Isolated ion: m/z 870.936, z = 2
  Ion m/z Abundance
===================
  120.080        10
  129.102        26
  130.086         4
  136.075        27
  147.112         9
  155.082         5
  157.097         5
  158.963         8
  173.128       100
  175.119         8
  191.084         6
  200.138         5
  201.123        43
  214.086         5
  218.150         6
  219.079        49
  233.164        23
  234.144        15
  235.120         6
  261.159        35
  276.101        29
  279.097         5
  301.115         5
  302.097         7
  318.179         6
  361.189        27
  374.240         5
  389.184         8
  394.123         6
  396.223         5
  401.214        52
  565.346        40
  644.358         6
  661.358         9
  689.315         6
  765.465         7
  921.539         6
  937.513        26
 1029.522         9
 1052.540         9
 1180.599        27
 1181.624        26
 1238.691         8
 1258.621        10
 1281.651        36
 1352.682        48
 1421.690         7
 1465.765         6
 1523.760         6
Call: M(ox)AGIATGADYIFIPER (99%)
Mods: oxidation on M1; Elemental formula: C78H121N19O24S; Monoisotopic mass: 1739.8553 Da; Backbone bonds with an ion: 9 of 15; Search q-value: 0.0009; Protein: ATP-dependent 6-phosphofructokinase subunit alpha (PFK1, P16861); Protein positions: 408-423; Peptide ends: one end was not made by the enzyme
Identified fragments: imm(F) (120.080), imm(Y) (136.075), b2-CH4SO (155.082), y1 (175.119), a2 (191.084), b2 (219.079), IF-CO internal (233.164), IF internal (261.159), b3 (276.101), DY internal (279.097), a4 (361.189), IFI internal (374.240), b4 (389.184), b5-CH4SO (396.223), y3 (401.214), y7 (937.513), y8 (1052.540), y10 (1180.599), y11 (1281.651), y12 (1352.682), y13 (1465.765)

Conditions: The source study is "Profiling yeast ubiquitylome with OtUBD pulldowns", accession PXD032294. Sample source (organism): Saccharomyces cerevisiae. Conditions of this sample: material: whole cell lysate, affinity pulldown eluate; medium: YPD; time: mid-exponential phase. Protease: trypsin. The instrument in this experiment was Q Exactive.